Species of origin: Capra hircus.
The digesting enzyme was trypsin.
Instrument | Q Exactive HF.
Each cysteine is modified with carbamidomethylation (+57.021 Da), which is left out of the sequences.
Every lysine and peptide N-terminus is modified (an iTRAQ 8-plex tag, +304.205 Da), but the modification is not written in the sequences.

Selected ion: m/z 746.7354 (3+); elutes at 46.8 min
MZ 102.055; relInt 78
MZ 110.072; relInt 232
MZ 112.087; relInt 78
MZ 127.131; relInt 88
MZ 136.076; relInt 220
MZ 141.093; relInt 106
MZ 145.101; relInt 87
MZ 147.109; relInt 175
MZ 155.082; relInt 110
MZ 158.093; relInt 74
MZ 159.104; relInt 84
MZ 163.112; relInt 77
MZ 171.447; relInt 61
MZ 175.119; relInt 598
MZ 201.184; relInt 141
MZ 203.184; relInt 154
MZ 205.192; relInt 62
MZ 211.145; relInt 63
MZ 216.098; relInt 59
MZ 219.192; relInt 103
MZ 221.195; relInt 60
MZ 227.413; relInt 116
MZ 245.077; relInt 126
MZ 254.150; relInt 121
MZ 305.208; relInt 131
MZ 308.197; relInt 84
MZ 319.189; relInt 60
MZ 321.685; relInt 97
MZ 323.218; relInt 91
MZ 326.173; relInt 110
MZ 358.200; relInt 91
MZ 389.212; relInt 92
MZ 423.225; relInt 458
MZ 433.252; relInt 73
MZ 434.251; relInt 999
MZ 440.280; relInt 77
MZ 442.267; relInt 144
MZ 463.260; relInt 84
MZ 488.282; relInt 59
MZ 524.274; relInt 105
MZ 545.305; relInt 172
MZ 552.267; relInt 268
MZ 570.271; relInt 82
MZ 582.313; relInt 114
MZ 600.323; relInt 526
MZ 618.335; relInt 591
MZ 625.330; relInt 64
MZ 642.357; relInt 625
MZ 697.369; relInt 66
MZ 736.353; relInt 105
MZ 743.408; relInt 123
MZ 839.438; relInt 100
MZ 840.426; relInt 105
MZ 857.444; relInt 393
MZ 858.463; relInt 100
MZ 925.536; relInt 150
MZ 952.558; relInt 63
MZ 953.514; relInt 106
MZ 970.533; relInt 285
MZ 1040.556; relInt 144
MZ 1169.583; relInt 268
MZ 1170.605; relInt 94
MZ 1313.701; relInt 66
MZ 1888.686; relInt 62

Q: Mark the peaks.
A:
175.119 y1 +R
389.212 y3 +VD
488.282 y4 +V
545.305 y5 +G
642.357 y6 +P
321.685 y6++
743.408 y7 +T
857.444 y8 +N
970.533 y9 +I
434.251 b1 +E
618.335 b3 +PS
925.536 b6 +PPI
1040.556 b7 +D
1169.583 b8 +E
158.093 y1-NH3
625.330 y6-NH3
839.438 y8-H2O
840.426 y8-NH3
953.514 y9-NH3
600.323 b3-H2O
697.369 b4-H2O
155.082 internal PG
211.145 internal PI
216.098 internal NT
245.077 internal DE
254.150 internal PGV
308.197 internal PPI
326.173 internal PID
423.225 internal PPID
552.267 internal PPIDE
102.055 Imm-E
112.087 Imm-R-NH3

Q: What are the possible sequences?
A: EPSPPIDEVINTPGVVDR (prob. 99%)